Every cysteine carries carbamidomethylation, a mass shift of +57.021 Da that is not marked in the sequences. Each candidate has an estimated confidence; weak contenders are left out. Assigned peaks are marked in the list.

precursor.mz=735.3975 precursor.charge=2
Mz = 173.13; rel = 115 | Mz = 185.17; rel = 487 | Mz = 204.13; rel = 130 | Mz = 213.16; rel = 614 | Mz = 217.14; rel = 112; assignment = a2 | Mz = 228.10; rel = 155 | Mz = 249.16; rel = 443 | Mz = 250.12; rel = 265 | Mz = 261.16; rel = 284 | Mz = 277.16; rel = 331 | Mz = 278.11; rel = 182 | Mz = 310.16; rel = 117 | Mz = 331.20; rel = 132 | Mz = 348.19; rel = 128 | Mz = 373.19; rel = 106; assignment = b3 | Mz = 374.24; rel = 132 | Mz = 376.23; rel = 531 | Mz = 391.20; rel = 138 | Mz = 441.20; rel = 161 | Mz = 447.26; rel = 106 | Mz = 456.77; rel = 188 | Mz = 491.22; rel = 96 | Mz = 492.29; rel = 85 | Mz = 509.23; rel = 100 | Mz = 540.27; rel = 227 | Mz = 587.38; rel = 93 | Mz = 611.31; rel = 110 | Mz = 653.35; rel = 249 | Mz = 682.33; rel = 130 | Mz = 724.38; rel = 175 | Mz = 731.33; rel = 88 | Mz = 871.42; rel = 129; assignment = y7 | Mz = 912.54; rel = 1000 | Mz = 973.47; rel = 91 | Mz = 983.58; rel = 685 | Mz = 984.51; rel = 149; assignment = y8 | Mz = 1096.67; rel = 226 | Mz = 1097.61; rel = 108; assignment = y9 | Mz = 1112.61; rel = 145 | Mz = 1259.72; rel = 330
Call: MLQIIFTDIYGR - 90%
Molecular formula: C68H108N16O18S | Monoisotopic mass: 1468.7748 Da | Error: +3.8 ppm | Explained intensity: 7% | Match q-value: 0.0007 | Neutral mass: 1468.780 Da | Stretches of unproven order: M1-Q3, F6-R12

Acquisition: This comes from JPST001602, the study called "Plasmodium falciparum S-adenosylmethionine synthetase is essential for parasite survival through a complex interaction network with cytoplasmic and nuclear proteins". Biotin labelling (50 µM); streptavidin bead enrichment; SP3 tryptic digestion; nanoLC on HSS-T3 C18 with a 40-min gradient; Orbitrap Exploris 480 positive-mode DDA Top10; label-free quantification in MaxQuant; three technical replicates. Sample conditions: organism: Plasmodium falciparum; strain: NF54; extract: streptavidin pull-down of biotinylated proteins; method: nanoLC-MS/MS Orbitrap Exploris 480 DDA positive mode. The protease here was trypsin. MS/MS fragmentation: HCD.